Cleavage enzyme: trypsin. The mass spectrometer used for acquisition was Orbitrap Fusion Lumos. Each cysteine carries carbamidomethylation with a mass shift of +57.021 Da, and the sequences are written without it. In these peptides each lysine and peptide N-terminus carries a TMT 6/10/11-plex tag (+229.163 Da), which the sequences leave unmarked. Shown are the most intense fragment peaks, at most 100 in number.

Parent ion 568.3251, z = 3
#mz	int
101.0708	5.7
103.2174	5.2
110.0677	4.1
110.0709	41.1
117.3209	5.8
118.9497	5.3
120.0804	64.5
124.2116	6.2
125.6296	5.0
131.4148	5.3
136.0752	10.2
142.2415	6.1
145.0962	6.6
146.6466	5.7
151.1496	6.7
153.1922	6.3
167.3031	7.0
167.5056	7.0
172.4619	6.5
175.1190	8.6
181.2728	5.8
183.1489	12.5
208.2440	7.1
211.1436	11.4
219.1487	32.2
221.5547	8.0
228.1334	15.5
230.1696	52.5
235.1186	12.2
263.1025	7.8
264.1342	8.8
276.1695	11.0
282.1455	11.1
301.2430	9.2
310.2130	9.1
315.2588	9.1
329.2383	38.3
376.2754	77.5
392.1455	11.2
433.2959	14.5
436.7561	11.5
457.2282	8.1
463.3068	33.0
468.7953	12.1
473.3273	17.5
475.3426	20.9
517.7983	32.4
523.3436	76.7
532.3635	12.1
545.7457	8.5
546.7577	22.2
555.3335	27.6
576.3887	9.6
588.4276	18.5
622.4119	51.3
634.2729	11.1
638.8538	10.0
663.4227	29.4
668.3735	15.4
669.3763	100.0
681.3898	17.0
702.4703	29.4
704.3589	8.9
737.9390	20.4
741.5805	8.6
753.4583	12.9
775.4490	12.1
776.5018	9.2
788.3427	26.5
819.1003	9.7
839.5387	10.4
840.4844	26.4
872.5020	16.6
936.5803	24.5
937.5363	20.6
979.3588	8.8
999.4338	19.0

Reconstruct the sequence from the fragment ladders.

The precursor ion at m/z 568.3251 carries charge 3+, so its neutral mass is 1701.953 Da.

y series, reading in from the C-terminus, initial value water plus a proton (19.018):
y1 376.2754: +357.2576 = K(+229.16)
y2 523.3436: +147.0682 = F
y3 622.4119: +99.0683 = V
y4 753.4583: +131.0464 = M
y5 840.4844: +87.0261 = S
y6 937.5363: +97.0519 = P
Final y -> MH+: 765.42 = a gap of unknown composition

b ladder, starting at 1.007 for a proton, read from the N-terminus:
b1 329.2383: +328.2310 = V with the terminal +229.16
b3 555.3335: +226.0952 = tentatively E + P, order unknown
b4 669.3763: +114.0428 = N

The complement of y 937.5363 lies 97.06 from b 669.3763: P

Together the steps give V<gap 226.0952>NPPSMVFK, with each open stretch written as its mass.

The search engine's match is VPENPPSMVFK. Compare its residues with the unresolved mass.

226.0952: PE, 226.095 by calculation
Whole peptide: calculated 1701.953 Da, measured 1701.953.

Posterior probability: 99%
Labelled peaks: 669.38 [b4+], 376.28 [y1+], 523.34 [y2+], 120.08 [Imm-F], 230.17 [cleaved tag], 622.41 [y3+], 329.24 [b1+], 517.80 [y7++], 555.33 [b3+], 840.48 [y5+], 937.54 [y6+], 753.46 [y4+], 282.15 [int PPS], 301.24 [a1+], 264.13 [int PPS-H2O]